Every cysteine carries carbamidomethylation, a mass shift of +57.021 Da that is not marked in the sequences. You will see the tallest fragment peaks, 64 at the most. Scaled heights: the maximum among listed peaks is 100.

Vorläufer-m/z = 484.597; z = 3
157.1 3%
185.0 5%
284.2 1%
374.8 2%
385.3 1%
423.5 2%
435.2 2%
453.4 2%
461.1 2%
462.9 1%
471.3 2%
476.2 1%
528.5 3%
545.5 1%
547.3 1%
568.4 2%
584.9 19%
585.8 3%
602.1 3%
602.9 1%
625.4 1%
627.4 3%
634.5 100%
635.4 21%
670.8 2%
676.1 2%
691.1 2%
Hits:
1) ALVIHELEDDLGK (confidence 99%)
Modified residues: none
Molecular formula: C64H106N16O22
Monoisotopic mass: 1450.7668 Da
Share of listed intensity explained: 71%
Cleavages seen: 5 of 12
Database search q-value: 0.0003
Organism: Ceratopteris richardii
Observed mass: 1450.769 Da
Fragment matches: 676.1 y6 | 528.5 y9^2+ | 584.9 y10^2+ | 634.5 y11^2+ | 691.1 y12^2+ | 185.0 b2 | 157.1 a2

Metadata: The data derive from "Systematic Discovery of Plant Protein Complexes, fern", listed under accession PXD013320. The sample is from Ceratopteris richardii. Experimental condition: run type: fraction series; material: frond extract; extract: native extract, size exclusion chromatography. The digest was prepared with trypsin. MS/MS acquired on Orbitrap Fusion. Low-resolution MS/MS; allow 0.5 m/z on fragment masses.